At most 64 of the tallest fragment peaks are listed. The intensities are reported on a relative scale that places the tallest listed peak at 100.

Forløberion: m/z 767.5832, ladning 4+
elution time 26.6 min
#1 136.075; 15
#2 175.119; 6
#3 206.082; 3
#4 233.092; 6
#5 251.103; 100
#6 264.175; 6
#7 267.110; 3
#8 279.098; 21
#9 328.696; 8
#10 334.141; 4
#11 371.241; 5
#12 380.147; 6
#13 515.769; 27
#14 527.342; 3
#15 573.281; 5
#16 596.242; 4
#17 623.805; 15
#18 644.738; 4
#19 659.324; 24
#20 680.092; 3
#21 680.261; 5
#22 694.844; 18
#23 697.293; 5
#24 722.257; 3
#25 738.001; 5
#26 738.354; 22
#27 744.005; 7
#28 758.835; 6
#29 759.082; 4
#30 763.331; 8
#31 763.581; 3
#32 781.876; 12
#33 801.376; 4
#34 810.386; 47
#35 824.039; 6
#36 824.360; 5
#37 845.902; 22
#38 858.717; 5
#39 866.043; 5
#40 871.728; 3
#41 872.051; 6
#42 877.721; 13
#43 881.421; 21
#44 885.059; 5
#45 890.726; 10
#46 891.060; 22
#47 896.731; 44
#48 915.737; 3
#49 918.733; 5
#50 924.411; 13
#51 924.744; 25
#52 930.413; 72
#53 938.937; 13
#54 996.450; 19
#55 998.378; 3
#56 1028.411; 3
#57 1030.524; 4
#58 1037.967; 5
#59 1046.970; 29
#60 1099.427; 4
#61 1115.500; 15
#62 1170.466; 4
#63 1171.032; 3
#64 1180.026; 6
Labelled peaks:
* 136.075 = imm Y
* 175.119 = y1
* 251.103 = a2
* 264.175 = y4^2
* 267.110 = int. EH
* 279.098 = b2
* 328.696 = y5^2
* 371.241 = y3
* 380.147 = b3
* 515.769 = y9^2
* 527.342 = y4
* 573.281 = y10^2
* 623.805 = y11^2
* 644.738 = b12-18^2
* 659.324 = y12^2
* 680.261 = b13-18^2
* 694.844 = y13^2
* 738.354 = y14^2
* 744.005 = y22^3
* 763.331 = prec-17^4
* 763.581 = prec-17^4+i
* 781.876 = y15^2
* 801.376 = y16-18^2
* 810.386 = y16^2
* 845.902 = y17^2
* 858.717 = y25^3
* 877.721 = y26^3
* 881.421 = y18^2
* 896.731 = y27^3
* 930.413 = y28^3
* 938.937 = y19^2
* 996.450 = y20^2
* 1030.524 = y9
* 1037.967 = y21-18^2
* 1046.970 = y21^2
* 1115.500 = y22^2
* 1180.026 = y23^2
Putative peptide: DYTGGSQEHTDDAAGSSAATDSSAEERPVR [secure, 99%]
Modifications: none | Elemental formula: C121H187N39O55 | Precursor mass error: +0.1 ppm | Backbone bonds with an ion: 23 of 29 | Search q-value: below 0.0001 | Species: Toxoplasma gondii | Order taken from the database: D1-Y2, S6-Q7, S22-E25, P28-V29

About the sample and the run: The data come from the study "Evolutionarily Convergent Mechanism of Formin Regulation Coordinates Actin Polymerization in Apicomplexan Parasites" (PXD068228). Species sampled: Toxoplasma gondii ME49. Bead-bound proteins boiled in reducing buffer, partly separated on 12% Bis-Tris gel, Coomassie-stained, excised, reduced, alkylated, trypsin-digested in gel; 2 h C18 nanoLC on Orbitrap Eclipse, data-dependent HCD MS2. Recorded for this sample: strain: ME49; extract: in-gel tryptic digest. Digest: trypsin. MS/MS acquired on Orbitrap Eclipse.